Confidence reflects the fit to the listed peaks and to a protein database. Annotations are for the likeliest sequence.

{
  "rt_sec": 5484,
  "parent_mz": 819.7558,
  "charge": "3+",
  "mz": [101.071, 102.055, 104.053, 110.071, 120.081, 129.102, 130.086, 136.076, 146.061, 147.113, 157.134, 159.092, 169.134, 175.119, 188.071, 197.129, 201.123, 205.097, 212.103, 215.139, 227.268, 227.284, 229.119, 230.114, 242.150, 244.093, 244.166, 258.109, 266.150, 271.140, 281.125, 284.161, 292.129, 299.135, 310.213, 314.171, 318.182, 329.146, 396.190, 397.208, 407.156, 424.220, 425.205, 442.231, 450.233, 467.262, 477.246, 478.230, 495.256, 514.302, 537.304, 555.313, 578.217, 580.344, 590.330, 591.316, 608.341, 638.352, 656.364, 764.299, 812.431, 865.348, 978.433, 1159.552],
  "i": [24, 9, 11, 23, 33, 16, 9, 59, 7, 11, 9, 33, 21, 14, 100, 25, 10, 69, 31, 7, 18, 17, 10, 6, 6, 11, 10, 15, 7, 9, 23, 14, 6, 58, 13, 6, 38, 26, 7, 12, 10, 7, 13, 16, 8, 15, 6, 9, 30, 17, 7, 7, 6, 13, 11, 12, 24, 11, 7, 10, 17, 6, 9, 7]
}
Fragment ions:
205.097 → y1
318.182 → y2
514.302 → y4
812.431 → y7
258.109 → b2
329.146 → b3
442.231 → b4
555.313 → b5
656.364 → b6
424.220 → b4-H2O
425.205 → b4-NH3
537.304 → b5-H2O
638.352 → b6-H2O
1159.552 → b10-NH3
101.071 → a1
230.114 → a2
266.150 → internal SPV-H2O
281.125 → internal PNS-H2O
284.161 → internal SPV
299.135 → internal PNS
310.213 → internal PVL
314.171 → internal EAI
396.190 → internal PNSP
407.156 → internal YQD
495.256 → internal PNSPV
608.341 → internal PNSPVL
102.055 → imm. E
136.076 → imm. Y
159.092 → imm. W
Best hit: QEAILTWGNYQDLLPNSPVLW
Chance of being right: 0.90
PTMs: none
Calculated monoisotopic mass: 2456.2376 Da
Mass error: +3.2 ppm
Cleavages seen: 9 of 20
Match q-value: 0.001
Precursor neutral mass: 2456.246 Da

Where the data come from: Proteolysis was carried out with trypsin. Fragmentation | HCD.